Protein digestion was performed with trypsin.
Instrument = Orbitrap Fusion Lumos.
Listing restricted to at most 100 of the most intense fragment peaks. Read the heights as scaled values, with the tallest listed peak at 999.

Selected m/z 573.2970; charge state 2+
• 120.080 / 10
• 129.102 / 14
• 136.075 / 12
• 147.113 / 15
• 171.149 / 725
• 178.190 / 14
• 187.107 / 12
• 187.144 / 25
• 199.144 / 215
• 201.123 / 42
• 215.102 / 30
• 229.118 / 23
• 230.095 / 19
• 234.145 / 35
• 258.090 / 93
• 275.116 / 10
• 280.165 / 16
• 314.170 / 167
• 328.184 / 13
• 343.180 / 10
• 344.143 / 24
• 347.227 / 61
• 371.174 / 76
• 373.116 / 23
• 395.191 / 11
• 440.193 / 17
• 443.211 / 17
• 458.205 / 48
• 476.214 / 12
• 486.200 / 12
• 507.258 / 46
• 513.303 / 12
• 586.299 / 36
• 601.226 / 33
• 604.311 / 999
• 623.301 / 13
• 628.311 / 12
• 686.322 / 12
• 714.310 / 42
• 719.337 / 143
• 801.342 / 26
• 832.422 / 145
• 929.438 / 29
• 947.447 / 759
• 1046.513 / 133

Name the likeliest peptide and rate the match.
1. VVDLDPC(cam)LSK (confidence 0.99)

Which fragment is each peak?
147.113 y1; 234.145 y2; 347.227 y3; 507.258 y4; 604.311 y5; 719.337 y6; 832.422 y7; 947.447 y8; 1046.513 y9; 199.144 b2; 314.170 b3; 129.102 y1-H2O; 586.299 y5-H2O; 929.438 y8-H2O; 171.149 a2; 187.107 internal VD-CO; 201.123 internal LS; 215.102 internal VD; 229.118 internal DL; 230.095 internal PC(cam)-CO; 258.090 internal PC(cam); 328.184 internal VDL; 344.143 internal DLD; 371.174 internal PC(cam)L; 373.116 internal DPC(cam); 443.211 internal VDLD; 458.205 internal PC(cam)LS; 486.200 internal LDPC(cam)

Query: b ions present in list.
b2 and b3.

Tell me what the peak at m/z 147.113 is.
m/z 147.113 is labelled y1, which refers to the last residue (K), charge 1+.